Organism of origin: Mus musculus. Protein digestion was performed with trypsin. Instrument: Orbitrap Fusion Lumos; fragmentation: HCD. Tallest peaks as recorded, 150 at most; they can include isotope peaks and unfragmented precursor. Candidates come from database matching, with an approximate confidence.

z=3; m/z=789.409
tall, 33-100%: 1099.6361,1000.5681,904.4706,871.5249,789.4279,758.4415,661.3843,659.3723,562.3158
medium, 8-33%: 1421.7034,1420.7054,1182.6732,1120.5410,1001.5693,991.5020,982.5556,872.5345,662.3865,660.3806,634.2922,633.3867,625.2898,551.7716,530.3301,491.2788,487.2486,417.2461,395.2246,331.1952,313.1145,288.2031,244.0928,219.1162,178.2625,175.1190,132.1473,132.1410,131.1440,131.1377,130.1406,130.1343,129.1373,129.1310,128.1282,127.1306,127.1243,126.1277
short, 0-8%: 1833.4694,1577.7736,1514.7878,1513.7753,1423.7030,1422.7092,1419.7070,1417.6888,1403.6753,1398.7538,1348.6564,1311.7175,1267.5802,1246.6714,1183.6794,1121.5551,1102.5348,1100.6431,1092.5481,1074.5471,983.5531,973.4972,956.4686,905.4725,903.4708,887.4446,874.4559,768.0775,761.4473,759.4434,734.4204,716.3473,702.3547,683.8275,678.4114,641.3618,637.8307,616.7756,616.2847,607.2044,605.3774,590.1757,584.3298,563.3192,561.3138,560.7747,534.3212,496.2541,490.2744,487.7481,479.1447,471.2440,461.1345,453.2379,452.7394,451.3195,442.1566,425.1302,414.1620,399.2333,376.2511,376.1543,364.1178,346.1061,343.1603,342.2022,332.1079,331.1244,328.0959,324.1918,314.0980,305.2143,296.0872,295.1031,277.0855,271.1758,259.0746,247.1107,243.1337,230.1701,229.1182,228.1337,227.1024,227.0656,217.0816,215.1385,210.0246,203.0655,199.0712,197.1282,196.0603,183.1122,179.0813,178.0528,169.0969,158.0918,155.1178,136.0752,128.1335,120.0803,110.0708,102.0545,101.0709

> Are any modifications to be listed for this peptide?
Yes, the peptide has a TMTpro tag on the N-terminus and oxidation on M9.

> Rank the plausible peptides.
[+304.2071]-ADAVQDSEM[+15.9949]VELVELEIR
Assignment confidence: 0.99
Alternative assignments: none close

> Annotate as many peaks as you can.
m/z 101.0709: Q immonium
m/z 102.0545: E immonium
m/z 126.1277: reporter ion
m/z 127.1243: reporter ion
m/z 127.1306: reporter ion
m/z 128.1282: reporter ion
m/z 128.1335: reporter ion
m/z 129.1310: reporter ion
m/z 129.1373: reporter ion
m/z 130.1343: reporter ion
m/z 130.1406: reporter ion
m/z 131.1377: reporter ion
m/z 131.1440: reporter ion
m/z 132.1410: reporter ion
m/z 132.1473: reporter ion
m/z 158.0918: y1-NH3+
m/z 175.1190: y1+
m/z 199.0712: int(SE-H2O)
m/z 203.0655: int(DS)
m/z 215.1385: int(EL-CO)
m/z 217.0816: int(SE)
m/z 219.1162: int(M[+15.9949]V-CO)
m/z 228.1337: int(VQ)
m/z 229.1182: int(VE)
m/z 243.1337: int(EL)
m/z 244.0928: int(QD)
m/z 247.1107: int(M[+15.9949]V)
m/z 259.0746: int(EM[+15.9949]-H2O)
m/z 271.1758: y2-NH3+
m/z 277.0855: int(EM[+15.9949])
m/z 288.2031: y2+
m/z 305.2143: tag ion
m/z 313.1145: int(QDS-H2O)
m/z 314.0980: int(DSE-H2O)
m/z 324.1918: int(VEL-H2O)
m/z 331.1244: int(QDS)
m/z 332.1079: int(DSE)
m/z 342.2022: int(VEL)
m/z 343.1603: int(VQD)
m/z 346.1061: int(SEM[+15.9949]-H2O)
m/z 364.1178: int(SEM[+15.9949])
m/z 376.1543: int(EM[+15.9949]V)
m/z 376.2511: b1+
m/z 399.2333: y3-H2O+
m/z 417.2461: y3+
m/z 471.2440: int(ELVE)
m/z 479.1447: int(DSEM[+15.9949])
m/z 491.2788: b2+
m/z 530.3301: y4+
m/z 534.3212: a3+
m/z 562.3158: b3+
m/z 563.3192: b3+ M+1
m/z 633.3867: a4+
m/z 641.3618: y5-H2O+
m/z 659.3723: y5+
m/z 660.3806: y5+ M+1
m/z 661.3843: b4+
m/z 662.3865: b4+ M+1
m/z 758.4415: y6+
m/z 759.4434: y6+ M+1
m/z 768.0775: parent-CH4SO+++
m/z 871.5249: y7+
m/z 872.5345: y7+ M+1
m/z 887.4446: b6-NH3+
m/z 904.4706: b6+
m/z 905.4725: b6+ M+1
m/z 973.4972: b7-H2O+
m/z 982.5556: y8-H2O+
m/z 983.5531: y8-H2O+ M+1
m/z 991.5020: b7+
m/z 1000.5681: y8+
m/z 1001.5693: y8+ M+1
m/z 1092.5481: a8+
m/z 1099.6361: y9+
m/z 1100.6431: y9+ M+1
m/z 1102.5348: b8-H2O+
m/z 1120.5410: b8+
m/z 1182.6732: y10-CH4SO+
m/z 1183.6794: y10-CH4SO+ M+1
m/z 1246.6714: y10+
m/z 1267.5802: b9+
m/z 1311.7175: y11-CH4SO+
m/z 1398.7538: y12-CH4SO+
m/z 1513.7753: y13-CH4SO+
m/z 1514.7878: y13-CH4SO+ M+1
m/z 1577.7736: y13+

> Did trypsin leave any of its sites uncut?
None present.

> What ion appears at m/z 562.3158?
What appears at m/z 562.3158 is b3+, namely the first 3 residues (ADA), charge 1+.